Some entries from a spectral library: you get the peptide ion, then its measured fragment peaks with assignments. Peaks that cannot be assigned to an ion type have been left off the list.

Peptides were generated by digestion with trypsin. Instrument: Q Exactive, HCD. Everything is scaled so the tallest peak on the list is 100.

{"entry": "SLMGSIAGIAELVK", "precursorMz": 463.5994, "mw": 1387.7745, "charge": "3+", "moz": [201.124, 242.151, 246.181, 258.091, 276.102, 314.173, 359.267, 371.193, 458.208, 488.310, 559.346, 729.450, 800.488], "intensity": [50, 23, 35, 33, 19, 73, 33, 29, 19, 32, 100, 60, 23], "ann": ["b2", "internal-IAG", "y2", "internal-MGS-H2O", "internal-MGS", "internal-IAE", "y3", "internal-GIAE", "b5-H2O", "y4", "y5", "y7", "y8"]}
Posterior probability: 99%